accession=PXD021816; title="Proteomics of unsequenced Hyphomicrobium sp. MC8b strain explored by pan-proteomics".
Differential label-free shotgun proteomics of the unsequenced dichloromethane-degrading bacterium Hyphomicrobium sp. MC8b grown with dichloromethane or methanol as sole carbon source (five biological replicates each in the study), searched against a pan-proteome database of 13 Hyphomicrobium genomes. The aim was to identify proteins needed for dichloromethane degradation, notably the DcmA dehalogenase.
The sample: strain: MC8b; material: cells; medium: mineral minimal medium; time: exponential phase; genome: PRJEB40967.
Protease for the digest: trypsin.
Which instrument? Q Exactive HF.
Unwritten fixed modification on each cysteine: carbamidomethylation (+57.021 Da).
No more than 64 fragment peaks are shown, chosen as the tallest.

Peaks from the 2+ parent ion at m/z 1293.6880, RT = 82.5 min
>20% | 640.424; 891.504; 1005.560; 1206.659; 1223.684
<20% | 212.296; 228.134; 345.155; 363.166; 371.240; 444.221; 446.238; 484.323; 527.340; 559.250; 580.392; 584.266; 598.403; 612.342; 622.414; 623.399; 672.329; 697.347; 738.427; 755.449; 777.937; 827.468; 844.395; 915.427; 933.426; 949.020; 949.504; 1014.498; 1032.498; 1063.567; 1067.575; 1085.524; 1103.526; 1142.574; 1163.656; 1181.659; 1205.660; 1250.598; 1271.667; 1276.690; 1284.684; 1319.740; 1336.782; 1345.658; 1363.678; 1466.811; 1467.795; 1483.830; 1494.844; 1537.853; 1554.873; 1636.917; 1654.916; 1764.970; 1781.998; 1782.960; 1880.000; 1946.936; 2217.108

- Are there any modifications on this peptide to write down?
  No, there is none to report.

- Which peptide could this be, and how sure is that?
  GGFTVDLDGAVAFLPGSQVDIRPVR
Confidence: confident, 99%

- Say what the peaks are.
  228.134,internal QV
345.155,b4-H2O
363.166,b4
371.240,y3
444.221,b5-H2O
527.340,y4
559.250,b6-H2O
584.266,internal PGSQVD
623.399,y5-NH3
640.424,y5
672.329,b7-H2O
738.427,y6-NH3
755.449,y6
777.937,y14^2
827.468,y15^2
891.504,y17^2
915.427,b10-H2O
933.426,b10
949.020,y18^2
1005.560,y19^2
1014.498,b11-H2O
1032.498,b11
1085.524,b12-H2O
1103.526,b12
1205.660,y11-H2O
1206.659,y11-NH3
1223.684,y11
1250.598,b13
1284.684,p-H2O^2
1319.740,y12-NH3
1336.782,y12
1345.658,b14-H2O
1363.678,b14
1466.811,y13-NH3
1483.830,y13
1537.853,y14-NH3
1554.873,y14
1636.917,y15-NH3
1764.970,y17-NH3
1781.998,y17
1880.000,y18-NH3
1946.936,b20

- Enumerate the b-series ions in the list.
  b4, b10, b11, b12, b13, b14 and b20.